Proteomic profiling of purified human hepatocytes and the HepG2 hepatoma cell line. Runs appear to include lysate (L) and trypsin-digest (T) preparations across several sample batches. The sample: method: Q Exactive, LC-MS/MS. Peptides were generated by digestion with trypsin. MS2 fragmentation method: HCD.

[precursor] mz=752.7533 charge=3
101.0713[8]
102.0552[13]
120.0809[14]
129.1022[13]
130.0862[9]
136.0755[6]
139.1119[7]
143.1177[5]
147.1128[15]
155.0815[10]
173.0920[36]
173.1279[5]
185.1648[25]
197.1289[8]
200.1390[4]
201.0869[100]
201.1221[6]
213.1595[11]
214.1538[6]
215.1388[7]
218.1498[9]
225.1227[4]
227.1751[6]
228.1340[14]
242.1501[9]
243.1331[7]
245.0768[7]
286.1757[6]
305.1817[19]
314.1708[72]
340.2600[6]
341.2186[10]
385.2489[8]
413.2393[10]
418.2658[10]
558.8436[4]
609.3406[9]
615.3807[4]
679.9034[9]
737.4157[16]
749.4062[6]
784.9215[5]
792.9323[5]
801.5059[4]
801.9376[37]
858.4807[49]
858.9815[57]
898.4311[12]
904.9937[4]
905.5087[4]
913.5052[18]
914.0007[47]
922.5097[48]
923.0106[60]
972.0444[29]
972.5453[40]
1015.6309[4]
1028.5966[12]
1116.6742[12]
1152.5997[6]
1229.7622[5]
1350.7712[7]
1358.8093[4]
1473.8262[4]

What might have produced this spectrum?
AELVQLEDEITTLRQVLSAK
Probability: 99%
Competing matches: none found

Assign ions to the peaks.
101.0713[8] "imm Q"
102.0552[13] "imm E"
120.0809[14] "n/a"
129.1022[13] "y1-H2O"
130.0862[9] "y1-NH3"
136.0755[6] "n/a"
139.1119[7] "n/a"
143.1177[5] "n/a"
147.1128[15] "y1"
155.0815[10] "n/a"
173.0920[36] "a2"
173.1279[5] "n/a"
185.1648[25] "internal-LV-CO"
197.1289[8] "internal-IT-H2O"
200.1390[4] "y2-H2O"
201.0869[100] "b2"
201.1221[6] "y2-NH3"
213.1595[11] "internal-LV"
214.1538[6] "internal-QL-CO"
215.1388[7] "internal-IT"
218.1498[9] "y2"
225.1227[4] "internal-EL-H2O"
227.1751[6] "n/a"
228.1340[14] "internal-VQ"
242.1501[9] "internal-QL"
243.1331[7] "internal-EL"
245.0768[7] "internal-ED"
286.1757[6] "a3"
305.1817[19] "y3"
314.1708[72] "b3"
340.2600[6] "n/a"
341.2186[10] "internal-LVQ"
385.2489[8] "n/a"
413.2393[10] "b4"
418.2658[10] "y4"
558.8436[4] "y10++"
609.3406[9] "n/a"
615.3807[4] "y11++"
679.9034[9] "y12++"
737.4157[16] "y13++"
749.4062[6] "n/a"
784.9215[5] "n/a"
792.9323[5] "y14-H2O++"
801.5059[4] "n/a"
801.9376[37] "y14++"
858.4807[49] "y15++"
858.9815[57] "y15++ iso1"
898.4311[12] "n/a"
904.9937[4] "n/a"
905.5087[4] "n/a"
913.5052[18] "y16-H2O++"
914.0007[47] "y16-NH3++"
922.5097[48] "y16++"
923.0106[60] "y16++ iso1"
972.0444[29] "y17++"
972.5453[40] "y17++ iso1"
1015.6309[4] "y9"
1028.5966[12] "n/a"
1116.6742[12] "y10"
1152.5997[6] "n/a"
1229.7622[5] "y11"
1350.7712[7] "n/a"
1358.8093[4] "y12"
1473.8262[4] "y13"

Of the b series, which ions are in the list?
b2, b3 and b4.

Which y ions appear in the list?
y1, y2, y3, y4, y9, y10, y11, y12, y13, y14, y15, y16 and y17.